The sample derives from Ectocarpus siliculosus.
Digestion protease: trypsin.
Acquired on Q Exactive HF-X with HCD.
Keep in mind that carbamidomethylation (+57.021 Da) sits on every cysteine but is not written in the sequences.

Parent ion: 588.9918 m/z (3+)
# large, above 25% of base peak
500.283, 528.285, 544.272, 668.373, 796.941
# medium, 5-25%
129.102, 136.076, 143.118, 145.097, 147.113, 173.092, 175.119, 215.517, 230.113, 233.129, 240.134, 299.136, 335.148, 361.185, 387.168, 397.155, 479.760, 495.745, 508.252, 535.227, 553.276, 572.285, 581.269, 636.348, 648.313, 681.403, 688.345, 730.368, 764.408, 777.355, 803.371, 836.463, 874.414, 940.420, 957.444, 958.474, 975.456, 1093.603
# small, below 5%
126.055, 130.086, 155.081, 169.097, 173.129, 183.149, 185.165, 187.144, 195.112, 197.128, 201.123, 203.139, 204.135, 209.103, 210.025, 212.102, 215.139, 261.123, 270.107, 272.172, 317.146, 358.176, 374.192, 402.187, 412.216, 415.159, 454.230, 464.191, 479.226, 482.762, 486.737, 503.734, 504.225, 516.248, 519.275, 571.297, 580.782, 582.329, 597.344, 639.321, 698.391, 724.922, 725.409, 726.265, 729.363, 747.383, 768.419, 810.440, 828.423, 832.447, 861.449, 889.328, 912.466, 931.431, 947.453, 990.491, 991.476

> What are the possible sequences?
TAGSLPVARPVTDPVER, 99%

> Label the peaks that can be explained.
| m/z | ion |
|---|---|
| 145.10 | a2 |
| 155.08 | b2-H2O |
| 173.09 | b2 |
| 175.12 | y1 |
| 212.10 | b3-H2O |
| 230.11 | b3 |
| 299.14 | b4-H2O |
| 317.15 | b4 |
| 412.22 | b5-H2O |
| 500.28 | y4 |
| 668.37 | y12^2 |
| 724.92 | y13^2 |
| 796.94 | y15^2 |
| 836.46 | b9-NH3 |

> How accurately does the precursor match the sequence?
Theoretical m/z 588.9916; mass error +0.3 ppm.

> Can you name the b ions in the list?
b2, b3 and b4.

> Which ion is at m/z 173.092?
It is b2 at m/z 173.092: the first 2 residues (TA), charge 1+.